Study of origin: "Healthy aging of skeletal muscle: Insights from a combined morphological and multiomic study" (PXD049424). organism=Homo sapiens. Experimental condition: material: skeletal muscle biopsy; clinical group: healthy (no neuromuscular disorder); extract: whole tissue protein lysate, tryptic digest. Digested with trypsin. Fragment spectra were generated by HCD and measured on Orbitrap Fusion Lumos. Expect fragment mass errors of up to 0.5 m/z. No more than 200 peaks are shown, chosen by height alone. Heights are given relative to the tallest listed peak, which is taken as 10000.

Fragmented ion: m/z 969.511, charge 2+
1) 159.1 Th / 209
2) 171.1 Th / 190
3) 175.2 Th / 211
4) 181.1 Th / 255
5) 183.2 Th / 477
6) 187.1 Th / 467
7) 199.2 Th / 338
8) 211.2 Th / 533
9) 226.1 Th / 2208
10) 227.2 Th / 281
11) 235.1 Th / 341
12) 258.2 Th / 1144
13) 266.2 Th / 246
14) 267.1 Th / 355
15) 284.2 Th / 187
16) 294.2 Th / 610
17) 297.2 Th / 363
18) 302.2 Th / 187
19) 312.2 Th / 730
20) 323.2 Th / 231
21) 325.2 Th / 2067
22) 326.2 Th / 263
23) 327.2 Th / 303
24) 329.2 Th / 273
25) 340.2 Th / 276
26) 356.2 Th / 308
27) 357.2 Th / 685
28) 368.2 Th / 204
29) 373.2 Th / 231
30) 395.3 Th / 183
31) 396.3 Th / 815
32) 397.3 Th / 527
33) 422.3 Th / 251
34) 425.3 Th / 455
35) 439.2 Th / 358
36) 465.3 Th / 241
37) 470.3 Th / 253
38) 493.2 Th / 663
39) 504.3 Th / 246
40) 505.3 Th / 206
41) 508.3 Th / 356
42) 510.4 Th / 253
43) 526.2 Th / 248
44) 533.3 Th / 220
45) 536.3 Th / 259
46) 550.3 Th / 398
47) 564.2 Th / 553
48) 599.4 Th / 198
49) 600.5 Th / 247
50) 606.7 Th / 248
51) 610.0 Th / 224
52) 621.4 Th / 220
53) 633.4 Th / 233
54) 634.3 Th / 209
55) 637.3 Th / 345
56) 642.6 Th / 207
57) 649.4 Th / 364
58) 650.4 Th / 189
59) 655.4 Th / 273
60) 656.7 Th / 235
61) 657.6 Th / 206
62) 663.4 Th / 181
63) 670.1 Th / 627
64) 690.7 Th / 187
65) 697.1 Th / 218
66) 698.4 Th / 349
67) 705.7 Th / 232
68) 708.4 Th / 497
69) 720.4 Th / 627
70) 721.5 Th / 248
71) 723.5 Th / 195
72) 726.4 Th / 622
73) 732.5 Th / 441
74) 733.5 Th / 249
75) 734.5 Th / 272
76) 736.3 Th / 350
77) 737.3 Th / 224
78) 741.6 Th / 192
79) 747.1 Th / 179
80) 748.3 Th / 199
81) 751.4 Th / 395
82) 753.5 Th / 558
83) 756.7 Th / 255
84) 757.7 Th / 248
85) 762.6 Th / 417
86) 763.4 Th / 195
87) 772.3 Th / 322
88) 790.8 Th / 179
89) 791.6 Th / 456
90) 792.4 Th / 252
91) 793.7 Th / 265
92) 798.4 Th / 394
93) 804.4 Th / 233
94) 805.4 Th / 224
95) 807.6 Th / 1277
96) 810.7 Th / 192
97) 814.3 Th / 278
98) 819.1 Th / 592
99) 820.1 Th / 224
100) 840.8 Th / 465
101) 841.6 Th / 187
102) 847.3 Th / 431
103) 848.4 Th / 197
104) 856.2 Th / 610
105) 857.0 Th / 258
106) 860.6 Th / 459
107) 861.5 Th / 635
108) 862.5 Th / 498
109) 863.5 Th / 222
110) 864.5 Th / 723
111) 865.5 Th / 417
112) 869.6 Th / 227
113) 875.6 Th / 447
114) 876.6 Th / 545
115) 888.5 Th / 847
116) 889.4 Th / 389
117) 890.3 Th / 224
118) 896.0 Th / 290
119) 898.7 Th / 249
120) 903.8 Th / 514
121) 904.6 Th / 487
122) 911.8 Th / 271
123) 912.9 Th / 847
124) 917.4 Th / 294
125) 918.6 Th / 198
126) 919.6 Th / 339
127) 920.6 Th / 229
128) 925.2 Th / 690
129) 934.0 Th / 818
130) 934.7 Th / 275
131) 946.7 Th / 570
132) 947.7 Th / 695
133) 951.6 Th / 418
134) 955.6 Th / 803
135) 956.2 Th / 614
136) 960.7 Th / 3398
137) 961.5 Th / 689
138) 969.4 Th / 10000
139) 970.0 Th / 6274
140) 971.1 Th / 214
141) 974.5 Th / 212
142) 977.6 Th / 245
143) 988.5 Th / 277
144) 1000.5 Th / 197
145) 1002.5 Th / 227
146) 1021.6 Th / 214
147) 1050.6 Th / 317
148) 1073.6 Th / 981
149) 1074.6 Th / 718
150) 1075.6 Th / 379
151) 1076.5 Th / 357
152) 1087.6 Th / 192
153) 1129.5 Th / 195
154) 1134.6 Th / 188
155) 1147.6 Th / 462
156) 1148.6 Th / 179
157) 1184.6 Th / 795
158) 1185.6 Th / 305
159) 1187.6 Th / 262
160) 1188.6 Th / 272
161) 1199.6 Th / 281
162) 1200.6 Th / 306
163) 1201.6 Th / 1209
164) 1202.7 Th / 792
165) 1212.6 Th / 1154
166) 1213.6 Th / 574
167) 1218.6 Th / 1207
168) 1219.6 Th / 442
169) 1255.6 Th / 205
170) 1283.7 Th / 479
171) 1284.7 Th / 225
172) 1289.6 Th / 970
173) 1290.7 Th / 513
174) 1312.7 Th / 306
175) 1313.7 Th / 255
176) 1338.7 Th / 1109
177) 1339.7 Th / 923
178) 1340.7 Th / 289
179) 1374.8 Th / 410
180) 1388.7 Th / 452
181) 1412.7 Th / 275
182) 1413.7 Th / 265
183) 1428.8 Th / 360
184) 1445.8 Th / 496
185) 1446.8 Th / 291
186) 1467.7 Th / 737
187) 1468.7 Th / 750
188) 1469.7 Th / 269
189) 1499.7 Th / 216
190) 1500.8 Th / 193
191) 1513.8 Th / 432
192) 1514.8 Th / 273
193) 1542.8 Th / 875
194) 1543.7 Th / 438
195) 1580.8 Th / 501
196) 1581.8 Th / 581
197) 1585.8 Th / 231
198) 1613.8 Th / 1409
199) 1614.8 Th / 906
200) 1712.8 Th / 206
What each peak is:
m/z 960.7: precursor-H2O^2+
m/z 258.2: b3
m/z 1073.6: y9
m/z 1339.7: y11
m/z 1184.6: y10-H2O
m/z 1202.7: y10
m/z 1468.7: y12
m/z 1074.6: y9 isotope
m/z 357.2: b4
m/z 861.5: y7
m/z 1581.8: y13
m/z 876.6: y15^2+
m/z 708.4: a7
m/z 187.1: b2
m/z 791.6: y13^2+
m/z 732.5: y6
m/z 736.3: b7
m/z 1340.7: y11 isotope
m/z 329.2: a4
m/z 1188.6: b11-H2O
m/z 1469.7: y12 isotope
m/z 470.3: b5
m/z 733.5: y6 isotope
m/z 504.3: y4
m/z 633.4: y5
m/z 175.2: y1
m/z 159.1: a2
m/z 599.4: b6
Top hit: SVAVLEHQ(deam)LVEVEETVR
Confidence: 0.95
Mods: deamidation on Q8
Elemental formula: C84H140N22O30
Calculated monoisotopic mass: 1937.0106 Da
Backbone bonds with an ion: 12 of 16
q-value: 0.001
From protein: Tripartite motif-containing protein 72 (TRIM72, Q6ZMU5)
Position in protein: 150-166
Organism: Homo sapiens
Precursor neutral mass: 1937.007 Da
Order not shown by the fragments: S1-V2, L9-V10, E14-V16